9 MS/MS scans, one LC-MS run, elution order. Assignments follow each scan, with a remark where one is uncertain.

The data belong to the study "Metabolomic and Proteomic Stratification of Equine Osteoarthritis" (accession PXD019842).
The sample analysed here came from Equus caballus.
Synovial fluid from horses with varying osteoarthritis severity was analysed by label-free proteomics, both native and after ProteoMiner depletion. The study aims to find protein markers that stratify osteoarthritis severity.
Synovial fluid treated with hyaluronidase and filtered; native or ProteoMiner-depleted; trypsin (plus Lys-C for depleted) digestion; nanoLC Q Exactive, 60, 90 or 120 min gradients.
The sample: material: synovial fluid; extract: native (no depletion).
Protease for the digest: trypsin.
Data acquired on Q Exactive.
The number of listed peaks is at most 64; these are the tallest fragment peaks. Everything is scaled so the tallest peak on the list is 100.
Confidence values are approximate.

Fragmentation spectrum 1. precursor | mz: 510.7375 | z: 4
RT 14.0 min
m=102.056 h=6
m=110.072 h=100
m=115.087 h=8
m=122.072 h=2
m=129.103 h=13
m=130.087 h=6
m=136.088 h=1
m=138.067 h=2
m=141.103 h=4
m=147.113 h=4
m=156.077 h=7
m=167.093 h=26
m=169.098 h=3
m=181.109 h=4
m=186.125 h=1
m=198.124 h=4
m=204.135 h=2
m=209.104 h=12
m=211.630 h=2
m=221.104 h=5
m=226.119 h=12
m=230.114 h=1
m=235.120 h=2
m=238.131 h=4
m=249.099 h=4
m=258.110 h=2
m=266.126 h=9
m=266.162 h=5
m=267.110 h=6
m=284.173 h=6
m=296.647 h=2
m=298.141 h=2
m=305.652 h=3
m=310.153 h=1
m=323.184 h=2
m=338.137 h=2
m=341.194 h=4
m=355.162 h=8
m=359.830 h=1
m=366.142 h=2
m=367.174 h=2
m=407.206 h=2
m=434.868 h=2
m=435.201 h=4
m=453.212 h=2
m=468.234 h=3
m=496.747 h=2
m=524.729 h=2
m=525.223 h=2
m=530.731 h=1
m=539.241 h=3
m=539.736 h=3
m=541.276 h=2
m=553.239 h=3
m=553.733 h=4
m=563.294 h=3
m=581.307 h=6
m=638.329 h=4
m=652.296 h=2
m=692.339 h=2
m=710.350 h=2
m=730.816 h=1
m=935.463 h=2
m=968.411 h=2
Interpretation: H(cam)ATKDDNEHPQEPAEHK
Estimated probability: 0.25
Other candidates: (cam)-HATKDDNEHPQEPAEHK, 0.25; HATK(cam)DDNEHPQEPAEHK, 0.10; HATKD(cam)DNEHPQEPAEHK, 0.05
The doubt is over which residue is modified.
Peaks accounted for (best match):
102.056: immonium E
110.072: immonium H
129.103: y1-H2O
130.087: y1-NH3
141.103: int(PA-CO)
147.113: y1
167.093: a1
169.098: int(PA)
198.124: int(PQ-CO)
226.119: int(PQ)
230.114: int(QE-CO)
235.120: int(HP)
238.131: a2
249.099: int(EH-H2O)
258.110: int(QE)
266.126: b2
266.162: y2-H2O
267.110: int(EH)
284.173: y2
296.647: b5-H2O++
298.141: int(EPA)
305.652: b5++
355.162: int(PQE)
367.174: b3
435.201: int(PAEH)
468.234: y8++
553.239: b9++
563.294: y5-H2O
581.307: y5
652.296: int(PQEPAE)
692.339: y6-H2O
710.350: y6
935.463: y8
968.411: b8

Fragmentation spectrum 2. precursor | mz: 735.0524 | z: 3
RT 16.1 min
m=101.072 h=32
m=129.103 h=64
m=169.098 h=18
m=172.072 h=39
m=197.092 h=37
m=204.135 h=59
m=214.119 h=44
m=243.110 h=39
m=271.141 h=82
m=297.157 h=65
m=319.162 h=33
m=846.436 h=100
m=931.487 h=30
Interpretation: VNGAATTQGVQTTKPSKQSN(deam)GK
Estimated probability: 0.90
Other candidates: nothing close
Matched intensity: 87%
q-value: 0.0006
From protein: Immmunoglobulin lambda light chain variable region (IGL, A0A0A1E6M0)
Protein positions: 175-196
Residues the ladder does not order: V1-N2, A5-K14, P15-S19, G21-K22
Peaks accounted for:
101.072: immonium Q
129.103: y1-H2O
172.072: int(NG)
197.092: b2-NH3
204.135: y2
214.119: b2
243.110: int(NGA)
271.141: b3
319.162: y3
846.436: y8
931.487: y18++

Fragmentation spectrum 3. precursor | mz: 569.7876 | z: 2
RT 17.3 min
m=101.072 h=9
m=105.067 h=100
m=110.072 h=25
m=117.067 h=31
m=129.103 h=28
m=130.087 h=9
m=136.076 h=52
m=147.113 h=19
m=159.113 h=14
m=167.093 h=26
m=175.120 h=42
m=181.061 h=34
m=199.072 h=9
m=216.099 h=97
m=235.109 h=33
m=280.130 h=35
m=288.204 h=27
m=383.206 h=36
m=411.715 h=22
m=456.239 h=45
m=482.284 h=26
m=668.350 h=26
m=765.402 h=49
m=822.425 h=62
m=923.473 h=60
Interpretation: SQTGPGEH(cam)LR
Estimated probability: 0.75
Other candidates: nothing close
Peaks accounted for:
101.072: immonium Q
110.072: immonium H
175.120: y1
199.072: b2-NH3
216.099: b2
288.204: y2
383.206: y6++
411.715: y7++
482.284: y3
668.350: y5
765.402: y6
822.425: y7
923.473: y8

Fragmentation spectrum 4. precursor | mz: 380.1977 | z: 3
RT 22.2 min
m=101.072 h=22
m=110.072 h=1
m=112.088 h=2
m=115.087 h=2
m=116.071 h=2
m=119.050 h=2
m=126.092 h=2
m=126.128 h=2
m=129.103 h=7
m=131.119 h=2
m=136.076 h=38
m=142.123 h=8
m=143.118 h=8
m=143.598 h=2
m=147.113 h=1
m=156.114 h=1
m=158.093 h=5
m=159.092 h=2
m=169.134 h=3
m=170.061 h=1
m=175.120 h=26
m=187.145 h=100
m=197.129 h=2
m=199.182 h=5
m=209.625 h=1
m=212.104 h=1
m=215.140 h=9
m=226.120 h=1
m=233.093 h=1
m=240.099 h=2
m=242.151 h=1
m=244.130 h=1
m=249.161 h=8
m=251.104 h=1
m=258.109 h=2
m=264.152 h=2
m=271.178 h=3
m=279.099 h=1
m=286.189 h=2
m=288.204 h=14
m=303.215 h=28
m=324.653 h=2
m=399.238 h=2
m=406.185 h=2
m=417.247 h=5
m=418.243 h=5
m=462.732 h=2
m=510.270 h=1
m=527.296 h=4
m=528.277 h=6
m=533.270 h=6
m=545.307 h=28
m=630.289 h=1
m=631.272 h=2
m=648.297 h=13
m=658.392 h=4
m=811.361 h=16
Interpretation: unassigned

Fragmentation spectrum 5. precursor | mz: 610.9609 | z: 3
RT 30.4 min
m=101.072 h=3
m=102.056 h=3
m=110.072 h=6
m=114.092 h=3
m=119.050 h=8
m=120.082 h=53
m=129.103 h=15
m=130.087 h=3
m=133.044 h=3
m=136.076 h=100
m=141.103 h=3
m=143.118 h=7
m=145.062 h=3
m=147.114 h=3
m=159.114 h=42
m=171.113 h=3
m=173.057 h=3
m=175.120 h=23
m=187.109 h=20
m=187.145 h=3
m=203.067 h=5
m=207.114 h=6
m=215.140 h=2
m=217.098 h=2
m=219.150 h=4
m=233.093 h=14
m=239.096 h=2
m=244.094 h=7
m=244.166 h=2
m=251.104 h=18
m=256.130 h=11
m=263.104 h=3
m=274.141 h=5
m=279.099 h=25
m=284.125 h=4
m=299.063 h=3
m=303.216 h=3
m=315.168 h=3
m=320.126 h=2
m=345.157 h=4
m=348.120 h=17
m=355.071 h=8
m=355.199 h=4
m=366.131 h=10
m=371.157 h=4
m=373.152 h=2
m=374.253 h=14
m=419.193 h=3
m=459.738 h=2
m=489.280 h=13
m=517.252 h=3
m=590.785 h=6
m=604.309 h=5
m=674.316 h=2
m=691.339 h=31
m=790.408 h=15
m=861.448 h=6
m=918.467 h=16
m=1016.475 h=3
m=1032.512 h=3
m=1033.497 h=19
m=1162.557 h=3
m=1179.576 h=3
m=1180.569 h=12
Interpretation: YDSVSVFN(deam)GAVSDDAKR
Estimated probability: 0.99
Other candidates: nothing close
Matched intensity: 81%
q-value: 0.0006
From protein: Procollagen C-endopeptidase enhancer (PCOLCE, F6WZ69)
Protein positions: 251-267
Residues the ladder does not order: Y1-D2, V4-V6
Peaks accounted for:
120.082: immonium F
136.076: immonium Y
143.118: int(AV-CO)
145.062: int(N(deam)G-CO)
159.114: int(SV-CO)
171.113: int(AV)
173.057: int(N(deam)G)
175.120: y1
187.109: int(SV)
203.067: int(DS)
244.094: int(N(deam)GA)
251.104: a2
256.130: int(SVS-H2O)
263.104: int(FN(deam))
274.141: int(SVS)
279.099: b2
303.216: y2
315.168: int(DAK)
320.126: int(FN(deam)G)
348.120: b3-H2O
366.131: b3
374.253: y3
419.193: int(VFN(deam)G)
459.738: y9++
489.280: y4
517.252: y10++
590.785: y11++
604.309: y5
674.316: y6-NH3
691.339: y6
790.408: y7
861.448: y8
918.467: y9
1016.475: y10-NH3
1033.497: y10
1162.557: y11-H2O
1180.569: y11

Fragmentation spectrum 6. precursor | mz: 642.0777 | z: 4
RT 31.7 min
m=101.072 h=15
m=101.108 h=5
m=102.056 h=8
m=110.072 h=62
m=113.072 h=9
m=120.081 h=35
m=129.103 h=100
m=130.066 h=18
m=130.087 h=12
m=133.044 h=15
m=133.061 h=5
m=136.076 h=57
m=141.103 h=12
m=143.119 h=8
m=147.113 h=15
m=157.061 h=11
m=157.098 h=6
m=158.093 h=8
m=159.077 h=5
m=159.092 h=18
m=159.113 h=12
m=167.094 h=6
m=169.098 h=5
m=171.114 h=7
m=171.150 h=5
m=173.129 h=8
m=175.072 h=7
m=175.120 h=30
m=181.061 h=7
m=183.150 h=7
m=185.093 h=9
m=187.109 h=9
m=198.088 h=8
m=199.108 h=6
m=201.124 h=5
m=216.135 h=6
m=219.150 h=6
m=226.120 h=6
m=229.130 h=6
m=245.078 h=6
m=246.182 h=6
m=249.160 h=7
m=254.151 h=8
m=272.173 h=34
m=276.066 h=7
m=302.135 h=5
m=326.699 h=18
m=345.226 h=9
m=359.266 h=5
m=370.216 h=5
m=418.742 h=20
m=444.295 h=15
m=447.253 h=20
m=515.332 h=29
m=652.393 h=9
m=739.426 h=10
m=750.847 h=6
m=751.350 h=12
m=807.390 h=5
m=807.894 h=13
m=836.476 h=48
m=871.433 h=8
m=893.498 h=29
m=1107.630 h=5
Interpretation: KSVDEYK(cam)DC(cam)YLASIPSHAVVAR
Estimated probability: 0.15
Other candidates: KSVDEYKD(cam)C(cam)YLASIPSHAVVAR, 0.05; KSVDE(cam)YKDC(cam)YLASIPSHAVVAR, 0.05; KSVD(cam)EYKDC(cam)YLASIPSHAVVAR, 0.05
The doubt is over which residue is modified.
Peaks accounted for (best match):
101.108: a1
102.056: immonium E
110.072: immonium H
133.044: immonium C(cam)
136.076: immonium Y
158.093: y1-NH3
175.120: y1
199.108: b2-NH3
216.135: b2
229.130: y2-NH3
302.135: int(SVD)
326.699: y6++
345.226: y3
370.216: y7++
418.742: y8++
444.295: y4
515.332: y5
652.393: y6
739.426: y7
836.476: y8
1107.630: y11

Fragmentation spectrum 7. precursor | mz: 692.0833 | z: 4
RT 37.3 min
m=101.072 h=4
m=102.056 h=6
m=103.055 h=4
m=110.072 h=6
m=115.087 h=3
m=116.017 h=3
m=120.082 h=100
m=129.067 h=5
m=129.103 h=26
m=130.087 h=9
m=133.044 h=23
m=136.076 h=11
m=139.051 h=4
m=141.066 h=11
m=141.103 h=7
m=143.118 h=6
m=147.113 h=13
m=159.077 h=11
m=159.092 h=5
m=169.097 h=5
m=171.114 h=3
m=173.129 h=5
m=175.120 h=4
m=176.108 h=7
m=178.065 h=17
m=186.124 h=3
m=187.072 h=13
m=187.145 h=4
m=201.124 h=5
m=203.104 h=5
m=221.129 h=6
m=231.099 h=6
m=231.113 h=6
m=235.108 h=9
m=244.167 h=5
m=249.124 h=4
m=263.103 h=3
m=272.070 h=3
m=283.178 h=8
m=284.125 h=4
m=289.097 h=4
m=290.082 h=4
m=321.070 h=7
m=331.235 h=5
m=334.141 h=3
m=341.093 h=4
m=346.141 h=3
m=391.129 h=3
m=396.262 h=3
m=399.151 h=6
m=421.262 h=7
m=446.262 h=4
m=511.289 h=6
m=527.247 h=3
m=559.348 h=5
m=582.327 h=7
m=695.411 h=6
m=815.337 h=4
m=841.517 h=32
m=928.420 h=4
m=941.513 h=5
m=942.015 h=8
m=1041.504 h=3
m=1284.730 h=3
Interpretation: ADFTEC(cam)C(cam)PADDKAGC(cam)LIPK(cam)LDALK
Estimated probability: 0.40
Other candidates: nothing close
Peaks accounted for:
101.072: int(AG-CO)
102.056: immonium E
120.082: immonium F
129.067: int(AG)
129.103: y1-H2O
130.087: y1-NH3
133.044: immonium C(cam)
141.103: int(PA-CO)
147.113: y1
159.077: a2
169.097: int(PA)
187.072: b2
203.104: int(TE-CO)
221.129: int(FT-CO)
231.099: int(TE)
231.113: int(FT-H2O)
235.108: int(DF-CO)
249.124: int(FT)
263.103: int(DF)
272.070: int(EC(cam)-H2O)
283.178: int(PK(cam))
284.125: int(PAD)
289.097: int(AGC(cam))
290.082: int(EC(cam))
321.070: int(C(cam)C(cam))
331.235: y3
334.141: b3
391.129: int(TEC(cam))
396.262: int(IPK(cam))
399.151: int(PADD)
421.262: y7++
446.262: y4
511.289: int(PK(cam)LD)
527.247: int(PADDK)
559.348: y5
582.327: int(PK(cam)LDA)
695.411: int(PK(cam)LDAL)
841.517: y7
941.513: y17++
942.015: y17++ M+1
1284.730: y11

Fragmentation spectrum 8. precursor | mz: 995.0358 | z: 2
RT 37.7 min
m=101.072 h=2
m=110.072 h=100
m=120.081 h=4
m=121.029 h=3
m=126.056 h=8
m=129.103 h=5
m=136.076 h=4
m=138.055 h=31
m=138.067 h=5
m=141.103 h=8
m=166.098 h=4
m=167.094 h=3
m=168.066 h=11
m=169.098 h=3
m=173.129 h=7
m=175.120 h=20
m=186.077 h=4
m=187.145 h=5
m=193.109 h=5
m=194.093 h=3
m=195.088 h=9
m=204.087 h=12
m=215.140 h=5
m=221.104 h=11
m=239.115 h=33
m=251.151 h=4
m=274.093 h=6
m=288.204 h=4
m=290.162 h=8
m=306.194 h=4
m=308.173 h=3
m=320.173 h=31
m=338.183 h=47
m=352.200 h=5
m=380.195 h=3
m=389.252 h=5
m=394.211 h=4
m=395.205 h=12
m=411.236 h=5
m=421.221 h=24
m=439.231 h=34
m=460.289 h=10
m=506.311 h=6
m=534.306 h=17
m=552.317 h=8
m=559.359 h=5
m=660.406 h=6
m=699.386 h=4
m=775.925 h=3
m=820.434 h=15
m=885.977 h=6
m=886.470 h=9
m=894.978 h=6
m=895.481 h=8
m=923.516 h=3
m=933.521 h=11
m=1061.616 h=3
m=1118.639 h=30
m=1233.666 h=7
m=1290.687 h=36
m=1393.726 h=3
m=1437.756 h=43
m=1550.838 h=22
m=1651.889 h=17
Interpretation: SLHTLFGDK(cam)LC(cam)TVATLR
Estimated probability: 0.70
Other candidates: SLHTLFGD(cam)KLC(cam)TVATLR, 0.05
The doubt is over which residue is modified.
Peaks accounted for (best match):
110.072: immonium H
120.081: immonium F
173.129: a2
175.120: y1
187.145: int(TL-CO)
215.140: int(TL)
221.104: int(HT-H2O)
239.115: int(HT)
251.151: int(LH)
288.204: y2
320.173: b3-H2O
338.183: b3
352.200: int(LHT)
389.252: y3
411.236: a4
421.221: b4-H2O
439.231: b4
460.289: y4
534.306: b5-H2O
552.317: b5
559.359: y5
660.406: y6
699.386: b6
775.925: y13++
820.434: y7
885.977: y15-H2O++
886.470: y15-NH3++
894.978: y15++
895.481: y15++ M+1
933.521: y8
1118.639: y9
1233.666: y10
1290.687: y11
1437.756: y12
1550.838: y13
1651.889: y14

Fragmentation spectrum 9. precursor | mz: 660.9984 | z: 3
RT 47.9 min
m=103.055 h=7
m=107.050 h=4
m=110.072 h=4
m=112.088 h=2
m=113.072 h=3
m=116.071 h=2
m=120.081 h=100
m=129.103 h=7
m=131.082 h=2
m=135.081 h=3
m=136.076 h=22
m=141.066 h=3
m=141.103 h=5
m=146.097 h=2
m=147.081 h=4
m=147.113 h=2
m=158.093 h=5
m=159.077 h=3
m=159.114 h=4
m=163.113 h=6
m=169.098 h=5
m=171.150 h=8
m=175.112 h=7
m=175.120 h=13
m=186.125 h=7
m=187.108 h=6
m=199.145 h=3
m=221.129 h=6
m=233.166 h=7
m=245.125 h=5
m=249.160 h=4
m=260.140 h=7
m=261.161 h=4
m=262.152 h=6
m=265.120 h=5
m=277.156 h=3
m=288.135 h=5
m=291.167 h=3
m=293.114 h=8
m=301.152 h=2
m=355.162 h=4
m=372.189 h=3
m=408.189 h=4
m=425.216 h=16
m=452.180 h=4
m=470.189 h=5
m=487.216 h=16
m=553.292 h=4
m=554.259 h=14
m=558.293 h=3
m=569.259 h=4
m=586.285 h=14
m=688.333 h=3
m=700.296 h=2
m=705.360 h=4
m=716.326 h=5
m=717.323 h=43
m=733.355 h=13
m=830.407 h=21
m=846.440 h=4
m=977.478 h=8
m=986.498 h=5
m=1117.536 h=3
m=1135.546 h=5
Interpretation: (cam)-DAKDVFLGTFLYEYSR
Estimated probability: 0.70
Other candidates: nothing close
Peaks accounted for:
112.088: immonium R-NH3
120.081: immonium F
131.082: int(GT-CO)
136.076: immonium Y
141.066: int(GT-H2O)
158.093: y1-NH3
159.077: int(GT)
175.120: y1
233.166: int(FL-CO)
245.125: y2-NH3
249.160: int(LY-CO)
261.161: int(FL)
262.152: y2
265.120: int(YE-CO)
277.156: int(LY)
293.114: int(YE)
355.162: b3-NH3
372.189: b3
408.189: y3-NH3
425.216: y3
470.189: b4-NH3
487.216: b4
554.259: y4
558.293: a5
569.259: b5-NH3
586.285: b5
700.296: y5-NH3
705.360: b12-H2O++
716.326: b6-NH3
717.323: y5
733.355: b6
830.407: y6
846.440: b7
977.478: y7
986.498: b9-H2O
1117.536: y9-H2O
1135.546: y9